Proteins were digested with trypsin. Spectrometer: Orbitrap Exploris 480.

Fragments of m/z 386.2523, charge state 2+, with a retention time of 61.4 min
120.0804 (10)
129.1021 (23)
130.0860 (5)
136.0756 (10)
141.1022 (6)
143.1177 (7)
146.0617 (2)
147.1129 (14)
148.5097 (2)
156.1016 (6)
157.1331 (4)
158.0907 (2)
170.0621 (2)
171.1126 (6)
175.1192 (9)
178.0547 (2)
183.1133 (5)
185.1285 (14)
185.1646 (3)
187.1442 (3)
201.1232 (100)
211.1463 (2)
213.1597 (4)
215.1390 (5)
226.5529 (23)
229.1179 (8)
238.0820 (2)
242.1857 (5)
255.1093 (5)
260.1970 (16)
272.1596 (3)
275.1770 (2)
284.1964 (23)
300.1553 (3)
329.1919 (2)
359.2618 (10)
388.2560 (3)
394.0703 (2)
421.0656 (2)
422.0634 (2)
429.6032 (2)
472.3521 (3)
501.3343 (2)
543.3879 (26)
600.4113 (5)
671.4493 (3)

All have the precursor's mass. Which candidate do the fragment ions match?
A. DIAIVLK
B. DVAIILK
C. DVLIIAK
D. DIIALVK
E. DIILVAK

Answer: A

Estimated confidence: good
Assignments:
147.1129  y1+
260.1970  y2+
359.2618  y3+
472.3521  y4+
543.3879  y5+
229.1179  b2+
300.1553  b3+
129.1021  y1-H2O+
130.0860  y1-NH3+
242.1857  y2-H2O+
201.1232  a2+
272.1596  a3+
157.1331  IA-CO internal
185.1285  IA internal
185.1646  IV-CO internal
213.1597  IV internal
284.1964  AIV internal